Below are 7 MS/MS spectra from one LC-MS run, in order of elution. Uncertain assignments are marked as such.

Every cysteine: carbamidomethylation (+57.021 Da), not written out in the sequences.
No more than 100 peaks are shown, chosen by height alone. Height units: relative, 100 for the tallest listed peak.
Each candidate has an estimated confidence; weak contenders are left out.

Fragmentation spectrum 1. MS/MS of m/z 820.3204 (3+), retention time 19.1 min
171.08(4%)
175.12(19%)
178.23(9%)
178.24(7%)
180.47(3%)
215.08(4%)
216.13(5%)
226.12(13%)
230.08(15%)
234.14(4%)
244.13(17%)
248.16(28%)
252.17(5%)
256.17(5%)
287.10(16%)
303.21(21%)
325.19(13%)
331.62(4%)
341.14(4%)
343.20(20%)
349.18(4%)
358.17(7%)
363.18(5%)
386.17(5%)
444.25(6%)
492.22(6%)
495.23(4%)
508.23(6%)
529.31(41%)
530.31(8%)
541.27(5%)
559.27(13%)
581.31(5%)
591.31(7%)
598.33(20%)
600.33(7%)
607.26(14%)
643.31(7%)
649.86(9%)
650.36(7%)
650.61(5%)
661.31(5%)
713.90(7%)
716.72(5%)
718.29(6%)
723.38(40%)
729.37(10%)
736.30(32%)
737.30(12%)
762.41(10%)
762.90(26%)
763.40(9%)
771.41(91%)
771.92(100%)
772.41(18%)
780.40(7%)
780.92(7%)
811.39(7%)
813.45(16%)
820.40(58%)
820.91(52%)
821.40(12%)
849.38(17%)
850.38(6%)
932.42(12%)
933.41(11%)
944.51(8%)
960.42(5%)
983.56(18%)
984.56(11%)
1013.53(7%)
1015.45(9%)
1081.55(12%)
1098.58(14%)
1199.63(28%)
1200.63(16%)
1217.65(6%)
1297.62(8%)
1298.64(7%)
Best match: NDGVKESSES(+79.97)TNTT(+79.97)IEDEDTK
Assignment confidence: 10%
Next best: NDGVKESS(+79.97)ESTNTT(+79.97)IEDEDTK [10%]; NDGVKES(+79.97)SESTNTT(+79.97)IEDEDTK [10%]; NDGVKESS(+79.97)ESTNT(+79.97)TIEDEDTK [5%]; something else [65%]
Observed mass: 2457.939 Da
Fragment annotation for the first candidate:
| m/z | ion |
|---|---|
| 248.16 | y2 |
| 363.18 | y3 |
| 492.22 | y4 |
| 607.26 | y5 |
| 736.30 | y6 |
| 849.38 | y7 |
| 230.08 | b2 |
| 287.10 | b3 |
| 386.17 | b4 |
| 643.31 | b6 |
| 718.29 | y6-H2O |
| 932.42 | y8-H3PO4 |
| 508.23 | b10-H3PO4^2 |
| 358.17 | a4 |
| 737.30 | y6+i |
| 850.38 | y7+i |

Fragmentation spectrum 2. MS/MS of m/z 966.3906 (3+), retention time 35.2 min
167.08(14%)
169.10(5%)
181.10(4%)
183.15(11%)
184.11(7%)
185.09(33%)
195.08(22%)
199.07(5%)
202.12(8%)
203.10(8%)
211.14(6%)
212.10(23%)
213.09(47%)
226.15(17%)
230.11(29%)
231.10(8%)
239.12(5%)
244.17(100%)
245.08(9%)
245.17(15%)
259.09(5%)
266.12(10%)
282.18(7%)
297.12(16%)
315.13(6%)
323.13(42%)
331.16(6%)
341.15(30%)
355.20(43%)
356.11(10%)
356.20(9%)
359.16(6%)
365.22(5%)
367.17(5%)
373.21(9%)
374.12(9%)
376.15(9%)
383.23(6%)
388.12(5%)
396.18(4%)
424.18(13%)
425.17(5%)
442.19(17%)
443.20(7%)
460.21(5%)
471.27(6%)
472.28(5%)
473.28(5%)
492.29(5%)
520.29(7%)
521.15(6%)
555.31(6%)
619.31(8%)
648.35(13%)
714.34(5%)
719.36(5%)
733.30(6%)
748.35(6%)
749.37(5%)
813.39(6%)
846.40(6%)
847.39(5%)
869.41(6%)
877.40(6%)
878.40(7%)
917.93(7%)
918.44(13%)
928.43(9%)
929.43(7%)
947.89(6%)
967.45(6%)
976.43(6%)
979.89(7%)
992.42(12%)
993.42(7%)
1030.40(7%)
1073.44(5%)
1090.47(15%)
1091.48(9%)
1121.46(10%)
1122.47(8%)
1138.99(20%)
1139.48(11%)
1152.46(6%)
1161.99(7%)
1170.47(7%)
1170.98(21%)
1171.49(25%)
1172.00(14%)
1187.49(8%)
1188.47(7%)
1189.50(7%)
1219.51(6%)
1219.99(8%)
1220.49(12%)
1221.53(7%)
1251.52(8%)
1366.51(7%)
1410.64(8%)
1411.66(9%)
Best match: ETQTPLATHQS(+79.97)EEDEEDEEM(+15.99)VEPK
Assignment confidence: 45%
Next best: ETQTPLAT(+79.97)HQSEEDEEDEEM(+15.99)VEPK [25%]; ETQT(+79.97)PLATHQSEEDEEDEEM(+15.99)VEPK [20%]
Observed mass: 2896.150 Da
Fragment annotation for the first candidate:
| m/z | ion |
|---|---|
| 244.17 | y2 |
| 373.21 | y3 |
| 472.28 | y4 |
| 619.31 | y5 |
| 748.35 | y6 |
| 877.40 | y7 |
| 992.42 | y8 |
| 1121.46 | y9 |
| 231.10 | b2 |
| 359.16 | b3 |
| 460.21 | b4 |
| 226.15 | y2-H2O |
| 355.20 | y3-H2O |
| 555.31 | y5-CH4SO |
| 928.43 | y8-CH4SO |
| 213.09 | b2-H2O |
| 341.15 | b3-H2O |
| 442.19 | b4-H2O |
| 203.10 | a2 |
| 331.16 | a3 |
| 282.18 | internal-PLA |
| 356.11 | internal-EED-H2O |
| 367.17 | internal-THQ |
| 374.12 | internal-EED |
| 376.15 | internal-EM(+15.99)V |
| 383.23 | internal-TPLA |
| 521.15 | internal-DEEM(+15.99) |
| 648.35 | internal-PLATHQ |
| 245.17 | y2+i |
| 356.20 | y3-H2O+i |
| 443.20 | b4-H2O+i |
| 929.43 | y8-CH4SO+i |
| 993.42 | y8+i |
| 1122.47 | y9+i |

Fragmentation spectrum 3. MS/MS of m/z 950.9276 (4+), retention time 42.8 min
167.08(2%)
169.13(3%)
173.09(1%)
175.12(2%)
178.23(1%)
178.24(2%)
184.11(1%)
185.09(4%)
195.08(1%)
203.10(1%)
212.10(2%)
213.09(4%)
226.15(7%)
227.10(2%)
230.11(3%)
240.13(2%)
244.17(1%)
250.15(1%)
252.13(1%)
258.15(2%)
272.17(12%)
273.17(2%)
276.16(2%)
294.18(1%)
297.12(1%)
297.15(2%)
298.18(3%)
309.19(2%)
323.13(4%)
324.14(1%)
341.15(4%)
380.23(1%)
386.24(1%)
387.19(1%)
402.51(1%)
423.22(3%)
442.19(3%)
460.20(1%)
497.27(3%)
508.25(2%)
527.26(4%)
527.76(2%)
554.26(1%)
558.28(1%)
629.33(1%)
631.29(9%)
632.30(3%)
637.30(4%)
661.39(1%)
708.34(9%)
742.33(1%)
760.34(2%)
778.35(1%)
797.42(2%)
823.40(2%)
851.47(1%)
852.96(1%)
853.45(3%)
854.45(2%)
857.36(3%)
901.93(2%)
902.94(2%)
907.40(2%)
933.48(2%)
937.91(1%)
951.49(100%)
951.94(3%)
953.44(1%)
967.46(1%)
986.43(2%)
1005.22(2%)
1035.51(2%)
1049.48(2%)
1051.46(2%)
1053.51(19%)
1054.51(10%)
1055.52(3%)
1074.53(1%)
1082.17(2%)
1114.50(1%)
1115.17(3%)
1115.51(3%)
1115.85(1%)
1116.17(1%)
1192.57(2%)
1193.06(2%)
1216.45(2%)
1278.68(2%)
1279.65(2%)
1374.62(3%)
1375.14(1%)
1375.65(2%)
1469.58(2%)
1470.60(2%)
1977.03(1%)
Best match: ETQTPVTAQPKEDEEEEDDVAT(+79.97)PKPPVEPEEEK
Assignment confidence: 65%
Next best: ETQTPVT(+79.97)AQPKEDEEEEDDVATPKPPVEPEEEK [15%]; something else [20%]
Observed mass: 3799.681 Da
Fragment annotation for the first candidate:
| m/z | ion |
|---|---|
| 276.16 | y2 |
| 203.10 | y3^2 |
| 631.29 | y5 |
| 760.34 | y6 |
| 527.26 | y9^2 |
| 1278.68 | y11 |
| 1082.17 | y28^3 |
| 1114.50 | y29^3 |
| 460.20 | b4 |
| 1053.51 | b10 |
| 1374.62 | b24^2 |
| 258.15 | y2-H2O |
| 387.19 | y3-H2O |
| 742.33 | y6-H2O |
| 986.43 | y17-NH3^2 |
| 213.09 | b2-H2O |
| 341.15 | b3-H2O |
| 442.19 | b4-H2O |
| 1035.51 | b10-H2O |
| 297.15 | internal-AQP |
| 298.18 | internal-TPV |
| 423.22 | internal-PPVE |
| 497.27 | internal-PVTAQ |
| 527.76 | y9^2+i |
| 632.30 | y5+i |
| 1054.51 | b10+i |
| 1055.52 | b10+2i |

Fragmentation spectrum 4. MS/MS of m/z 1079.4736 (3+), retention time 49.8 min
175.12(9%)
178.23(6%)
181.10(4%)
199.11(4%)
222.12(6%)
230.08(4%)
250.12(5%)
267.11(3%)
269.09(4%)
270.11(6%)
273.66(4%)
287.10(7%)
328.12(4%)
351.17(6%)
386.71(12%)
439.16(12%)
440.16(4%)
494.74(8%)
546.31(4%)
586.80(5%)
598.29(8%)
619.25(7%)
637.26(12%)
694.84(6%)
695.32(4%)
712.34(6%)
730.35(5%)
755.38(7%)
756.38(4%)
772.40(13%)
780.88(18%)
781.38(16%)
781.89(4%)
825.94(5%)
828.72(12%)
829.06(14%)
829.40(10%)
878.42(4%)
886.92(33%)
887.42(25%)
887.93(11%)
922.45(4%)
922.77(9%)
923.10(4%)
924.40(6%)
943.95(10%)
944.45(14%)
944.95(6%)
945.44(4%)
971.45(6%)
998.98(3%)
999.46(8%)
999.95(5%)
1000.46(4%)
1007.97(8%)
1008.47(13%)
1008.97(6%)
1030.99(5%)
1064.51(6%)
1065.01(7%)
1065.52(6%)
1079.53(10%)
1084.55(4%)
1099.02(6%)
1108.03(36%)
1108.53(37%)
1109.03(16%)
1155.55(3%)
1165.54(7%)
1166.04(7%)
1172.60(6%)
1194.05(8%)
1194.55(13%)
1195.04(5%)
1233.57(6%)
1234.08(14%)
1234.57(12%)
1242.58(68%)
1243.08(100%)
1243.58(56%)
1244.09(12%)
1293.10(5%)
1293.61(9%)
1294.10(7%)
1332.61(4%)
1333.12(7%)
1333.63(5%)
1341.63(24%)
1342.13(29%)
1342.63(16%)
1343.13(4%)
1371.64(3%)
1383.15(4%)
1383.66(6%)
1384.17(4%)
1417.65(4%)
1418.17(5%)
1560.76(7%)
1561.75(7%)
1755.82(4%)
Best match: GDGGST(+79.97)PTPGDSLQNPDTASEALSEPESQRR
Assignment confidence: 90%
Next best: GDGGS(+79.97)TPTPGDSLQNPDTASEALSEPESQRR [10%]
Mods: phosphorylation on T6
Matched intensity: 77%
Observed mass: 3235.399 Da
Fragment annotation for the first candidate:
| m/z | ion |
|---|---|
| 175.12 | y1 |
| 546.31 | y4 |
| 273.66 | y4^2 |
| 772.40 | y6 |
| 386.71 | y6^2 |
| 494.74 | y8^2 |
| 1172.60 | y10 |
| 586.80 | y10^2 |
| 694.84 | y12^2 |
| 730.35 | y13^2 |
| 1560.76 | y14 |
| 780.88 | y14^2 |
| 886.92 | y16^2 |
| 943.95 | y17^2 |
| 1007.97 | y18^2 |
| 1064.51 | y19^2 |
| 1108.03 | y20^2 |
| 1165.54 | y21^2 |
| 1194.05 | y22^2 |
| 1242.58 | y23^2 |
| 1293.10 | y24^2 |
| 1341.63 | y25^2 |
| 230.08 | b3 |
| 287.10 | b4 |
| 755.38 | y6-NH3 |
| 971.45 | y8-NH3 |
| 1371.64 | y12-NH3 |
| 1755.82 | y16-NH3 |
| 878.42 | y16-NH3^2 |
| 998.98 | y18-H2O^2 |
| 999.46 | y18-NH3^2 |
| 1099.02 | y20-H2O^2 |
| 1233.57 | y23-H2O^2 |
| 1234.08 | y23-NH3^2 |
| 1383.15 | y26-H3PO4^2 |
| 269.09 | b4-H2O |
| 181.10 | internal-PT-H2O |
| 199.11 | internal-PT |
| 270.11 | internal-PGD |
| 756.38 | y6-NH3+i |
| 781.38 | y14^2+i |
| 781.89 | y14^2+2i |
| 887.42 | y16^2+i |
| 887.93 | y16^2+2i |
| 944.45 | y17^2+i |
| 944.95 | y17^2+2i |
| 1008.47 | y18^2+i |
| 1008.97 | y18^2+2i |
| 1065.01 | y19^2+i |
| 1065.52 | y19^2+2i |
| 1108.53 | y20^2+i |
| 1109.03 | y20^2+2i |
| 1166.04 | y21^2+i |
| 1194.55 | y22^2+i |
| 1243.08 | y23^2+i |
| 1243.58 | y23^2+2i |
| 1244.09 | y23^2+3i |
| 1342.13 | y25^2+i |
| 1342.63 | y25^2+2i |
| 1343.13 | y25^2+3i |
| 1383.66 | y26-H3PO4^2+i |
| 1384.17 | y26-H3PO4^2+2i |
| 1561.75 | y14+i |

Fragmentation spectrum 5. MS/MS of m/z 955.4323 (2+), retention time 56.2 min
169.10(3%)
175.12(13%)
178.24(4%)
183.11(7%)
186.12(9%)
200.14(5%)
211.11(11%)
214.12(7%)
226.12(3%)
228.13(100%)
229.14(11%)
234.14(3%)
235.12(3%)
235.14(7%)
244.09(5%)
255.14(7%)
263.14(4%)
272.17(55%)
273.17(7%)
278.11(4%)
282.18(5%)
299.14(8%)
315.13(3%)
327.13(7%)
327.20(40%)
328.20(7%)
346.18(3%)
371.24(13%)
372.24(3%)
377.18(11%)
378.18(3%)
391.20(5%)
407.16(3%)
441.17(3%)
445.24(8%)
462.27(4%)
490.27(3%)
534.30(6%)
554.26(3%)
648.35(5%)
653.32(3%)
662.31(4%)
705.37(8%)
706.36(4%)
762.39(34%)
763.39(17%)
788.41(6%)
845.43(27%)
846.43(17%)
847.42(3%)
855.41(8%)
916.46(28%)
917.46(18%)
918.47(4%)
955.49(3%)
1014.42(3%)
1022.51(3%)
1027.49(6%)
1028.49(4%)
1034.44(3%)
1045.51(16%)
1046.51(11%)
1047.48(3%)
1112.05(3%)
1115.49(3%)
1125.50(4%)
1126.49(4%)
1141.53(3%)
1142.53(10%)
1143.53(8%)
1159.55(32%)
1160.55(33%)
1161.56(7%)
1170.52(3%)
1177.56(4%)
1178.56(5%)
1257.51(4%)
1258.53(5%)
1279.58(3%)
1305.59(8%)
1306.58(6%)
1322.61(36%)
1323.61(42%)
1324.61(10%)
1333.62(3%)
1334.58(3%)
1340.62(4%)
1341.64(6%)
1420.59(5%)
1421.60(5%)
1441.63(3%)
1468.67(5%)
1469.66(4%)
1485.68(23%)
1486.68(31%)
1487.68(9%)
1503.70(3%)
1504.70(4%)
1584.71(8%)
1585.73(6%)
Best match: INVYYNEAT(+79.97)GGNYVPR
Assignment confidence: 99%
Mods: phosphorylation on T9
Matched intensity: 79%
Observed mass: 1908.850 Da
Fragment annotation:
| m/z | ion |
|---|---|
| 175.12 | y1 |
| 272.17 | y2 |
| 371.24 | y3 |
| 534.30 | y4 |
| 648.35 | y5 |
| 705.37 | y6 |
| 762.39 | y7 |
| 1257.51 | y11 |
| 1420.59 | y12 |
| 228.13 | b2 |
| 327.20 | b3 |
| 490.27 | b4 |
| 653.32 | b5 |
| 255.14 | y2-NH3 |
| 845.43 | y8-H3PO4 |
| 916.46 | y9-H3PO4 |
| 1045.51 | y10-H3PO4 |
| 1159.55 | y11-H3PO4 |
| 1322.61 | y12-H3PO4 |
| 1485.68 | y13-H3PO4 |
| 211.11 | b2-NH3 |
| 1441.63 | b13-H3PO4 |
| 200.14 | a2 |
| 462.27 | a4 |
| 186.12 | internal-NV-CO |
| 214.12 | internal-NV |
| 235.14 | internal-VY-CO |
| 244.09 | internal-NE |
| 263.14 | internal-VY |
| 278.11 | internal-YN |
| 299.14 | internal-YY-CO |
| 327.13 | internal-YY |
| 377.18 | internal-NVY |
| 407.16 | internal-YNE |
| 441.17 | internal-YYN |
| 229.14 | b2+i |
| 273.17 | y2+i |
| 328.20 | b3+i |
| 372.24 | y3+i |
| 378.18 | internal-NVY+i |
| 763.39 | y7+i |
| 846.43 | y8-H3PO4+i |
| 917.46 | y9-H3PO4+i |
| 918.47 | y9-H3PO4+2i |
| 1046.51 | y10-H3PO4+i |
| 1160.55 | y11-H3PO4+i |
| 1161.56 | y11-H3PO4+2i |
| 1323.61 | y12-H3PO4+i |
| 1324.61 | y12-H3PO4+2i |
| 1421.60 | y12+i |
| 1486.68 | y13-H3PO4+i |
| 1487.68 | y13-H3PO4+2i |

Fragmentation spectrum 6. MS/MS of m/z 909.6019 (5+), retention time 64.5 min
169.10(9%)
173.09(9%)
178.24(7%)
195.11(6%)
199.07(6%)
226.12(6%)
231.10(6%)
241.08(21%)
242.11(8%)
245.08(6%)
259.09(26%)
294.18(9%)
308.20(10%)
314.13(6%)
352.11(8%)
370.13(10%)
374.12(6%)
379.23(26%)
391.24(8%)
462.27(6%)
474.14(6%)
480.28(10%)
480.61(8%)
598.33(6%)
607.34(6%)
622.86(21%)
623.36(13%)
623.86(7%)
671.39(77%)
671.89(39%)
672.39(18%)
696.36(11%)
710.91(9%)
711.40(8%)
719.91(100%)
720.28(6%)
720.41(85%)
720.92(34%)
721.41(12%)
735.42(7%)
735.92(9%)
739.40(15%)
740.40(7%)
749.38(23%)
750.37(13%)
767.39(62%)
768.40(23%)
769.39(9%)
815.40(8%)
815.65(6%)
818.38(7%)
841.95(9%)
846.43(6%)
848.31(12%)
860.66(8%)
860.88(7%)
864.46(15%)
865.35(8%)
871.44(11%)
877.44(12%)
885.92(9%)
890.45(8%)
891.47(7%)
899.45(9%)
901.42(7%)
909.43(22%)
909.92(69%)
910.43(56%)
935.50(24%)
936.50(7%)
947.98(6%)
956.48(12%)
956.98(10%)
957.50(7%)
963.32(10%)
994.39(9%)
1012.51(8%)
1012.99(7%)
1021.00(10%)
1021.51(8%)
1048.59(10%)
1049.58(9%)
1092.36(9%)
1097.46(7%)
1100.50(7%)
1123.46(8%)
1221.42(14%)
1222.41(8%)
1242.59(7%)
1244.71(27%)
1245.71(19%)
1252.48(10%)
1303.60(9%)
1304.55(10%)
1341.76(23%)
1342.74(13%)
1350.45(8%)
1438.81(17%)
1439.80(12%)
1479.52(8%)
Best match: TASEPPLAPPVS(+79.97)EEEDEEEEEEEDDNEPPPVIAPRPEHTK
Assignment confidence: 90%
Mods: phosphorylation on S12
Matched intensity: 61%
Observed mass: 4542.973 Da
Fragment annotation:
| m/z | ion |
|---|---|
| 935.50 | y8 |
| 1048.59 | y9 |
| 1244.71 | y11 |
| 622.86 | y11^2 |
| 1341.76 | y12 |
| 671.39 | y12^2 |
| 1438.81 | y13 |
| 719.91 | y13^2 |
| 480.28 | y13^3 |
| 956.48 | y17^2 |
| 1021.00 | y18^2 |
| 173.09 | b2 |
| 696.36 | b7 |
| 767.39 | b8 |
| 710.91 | y13-H2O^2 |
| 711.40 | y13-NH3^2 |
| 890.45 | y16-NH3^2 |
| 242.11 | b3-H2O |
| 749.38 | b8-H2O |
| 846.43 | b9-H2O |
| 739.40 | a8 |
| 169.10 | internal-AP |
| 195.11 | internal-PP |
| 231.10 | internal-EE-CO |
| 241.08 | internal-EE-H2O |
| 245.08 | internal-ED |
| 259.09 | internal-EE |
| 294.18 | internal-PPV |
| 308.20 | internal-PPL |
| 314.13 | internal-SEP |
| 374.12 | internal-EED |
| 379.23 | internal-PPLA |
| 391.24 | internal-PPPV |
| 474.14 | internal-EDDN |
| 623.36 | y11^2+i |
| 623.86 | y11^2+2i |
| 671.89 | y12^2+i |
| 672.39 | y12^2+2i |
| 720.41 | y13^2+i |
| 720.92 | y13^2+2i |
| 721.41 | y13^2+3i |
| 740.40 | a8+i |
| 768.40 | b8+i |
| 936.50 | y8+i |
| 956.98 | y17^2+i |
| 1245.71 | y11+i |

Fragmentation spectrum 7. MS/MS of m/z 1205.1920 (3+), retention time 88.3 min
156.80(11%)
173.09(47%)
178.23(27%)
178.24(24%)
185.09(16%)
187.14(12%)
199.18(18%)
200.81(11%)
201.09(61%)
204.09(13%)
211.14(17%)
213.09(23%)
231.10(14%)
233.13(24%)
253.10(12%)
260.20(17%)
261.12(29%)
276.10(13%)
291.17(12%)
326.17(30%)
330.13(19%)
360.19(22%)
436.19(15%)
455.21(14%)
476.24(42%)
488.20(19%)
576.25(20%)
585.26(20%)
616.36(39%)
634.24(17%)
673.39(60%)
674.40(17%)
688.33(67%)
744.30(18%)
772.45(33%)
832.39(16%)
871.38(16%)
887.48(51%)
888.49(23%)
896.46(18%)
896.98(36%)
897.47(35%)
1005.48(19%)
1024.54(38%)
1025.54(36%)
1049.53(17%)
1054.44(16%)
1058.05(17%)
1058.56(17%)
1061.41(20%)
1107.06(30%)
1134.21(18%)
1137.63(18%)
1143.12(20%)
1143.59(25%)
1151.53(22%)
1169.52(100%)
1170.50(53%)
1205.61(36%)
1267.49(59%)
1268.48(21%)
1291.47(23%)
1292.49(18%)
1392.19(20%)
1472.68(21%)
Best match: AEETGMSS(+79.97)EDDGLPRS(+79.97)PPEMSLLHDVGPGTTIK
Assignment confidence: 30%
Next best: AEETGMS(+79.97)SEDDGLPRS(+79.97)PPEMSLLHDVGPGTTIK [30%]; AEETGMSSEDDGLPRS(+79.97)PPEMS(+79.97)LLHDVGPGTTIK [10%]; AEETGMS(+79.97)S(+79.97)EDDGLPRSPPEMSLLHDVGPGTTIK [5%]; something else [25%]
Observed mass: 3612.554 Da
Fragment annotation for the first candidate:
| m/z | ion |
|---|---|
| 260.20 | y2 |
| 616.36 | y6 |
| 673.39 | y7 |
| 772.45 | y8 |
| 887.48 | y9 |
| 1024.54 | y10 |
| 1137.63 | y11 |
| 896.46 | y17^2 |
| 201.09 | b2 |
| 330.13 | b3 |
| 488.20 | b5 |
| 1049.53 | y19-NH3^2 |
| 173.09 | a2 |
| 674.40 | y7+i |
| 888.49 | y9+i |
| 1025.54 | y10+i |

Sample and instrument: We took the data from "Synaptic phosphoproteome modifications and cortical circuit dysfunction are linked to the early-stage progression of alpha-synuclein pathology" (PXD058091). Sampled organism(s): Mus musculus. Sample conditions: strain: C57; material: sensorimotor cortex homogenate; treatment: alpha-synuclein preformed fibrils; time: 3 months post-injection; extract: phosphopeptide enrichment (PolyMAC). Digestion was done with trypsin. Fragment spectra were generated by HCD and measured on Orbitrap Fusion Lumos.